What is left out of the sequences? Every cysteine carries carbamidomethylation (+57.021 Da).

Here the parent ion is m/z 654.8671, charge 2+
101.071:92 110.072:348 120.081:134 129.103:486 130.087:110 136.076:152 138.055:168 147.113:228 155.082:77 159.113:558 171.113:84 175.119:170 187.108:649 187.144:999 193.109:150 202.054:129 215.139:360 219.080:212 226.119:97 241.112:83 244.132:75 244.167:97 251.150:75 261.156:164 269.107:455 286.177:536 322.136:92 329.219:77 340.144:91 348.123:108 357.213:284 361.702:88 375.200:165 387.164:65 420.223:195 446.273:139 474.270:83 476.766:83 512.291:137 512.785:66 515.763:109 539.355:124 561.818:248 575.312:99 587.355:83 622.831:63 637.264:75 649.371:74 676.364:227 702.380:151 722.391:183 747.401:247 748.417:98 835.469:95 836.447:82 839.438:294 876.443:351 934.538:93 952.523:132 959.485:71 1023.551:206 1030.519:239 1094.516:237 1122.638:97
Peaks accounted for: y1 +K (147.113), y2 +N (261.156), y3 +N (375.200), y4 +V (474.270), y5 +L (587.355), y6 +D (702.380), y7 +H (839.438), y7^2 (420.223), y8 +L (952.523), y8^2 (476.766), y9 +A (1023.551), y10 +V (1122.638), y10^2 (561.818), b2 +SV (187.108), b3 +V (286.177), b4 +A (357.213), b7 +LHD (722.391), b8 +L (835.469), b9 +V (934.538), y1-H2O (129.103), y1-NH3 (130.087), y2-NH3 (244.132), a2 (159.113), a4 (329.219), internal VA (171.113), internal LH (251.150), imm(H) (110.072)
Best match: SVVALHDLVNNK - very high, 99%
Mods: none
Theoretical neutral mass: 1307.7197 Da
Mass error: -0.1 ppm
Explained intensity: 48%
Protein match: MPN domain-containing protein (Esi_0209_0014, D7FQV6)
Residues: 331-342
Taxon: Ectocarpus siliculosus
Neutral mass: 1307.720 Da
Order not shown by the fragments: S1-V2
Looks chimeric with: TIAM(ox)EATEGLTR, charge 2, m/z 654.83; its peaks: y1 (175.119), b2 (215.139), y4 (446.273), y5 (575.312), y6 (676.364), y7 (747.401), y8 (876.443), y10 (1094.516)

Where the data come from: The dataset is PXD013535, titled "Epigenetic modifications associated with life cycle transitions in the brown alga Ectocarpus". organism=Ectocarpus siliculosus. Sample conditions: strain: Ec32; material: histones from isolated nuclei; extract: acid-extracted histones, SDS-PAGE gel band, protease digest. Digested with trypsin. MS instrument: Q Exactive HF-X | fragmentation: HCD.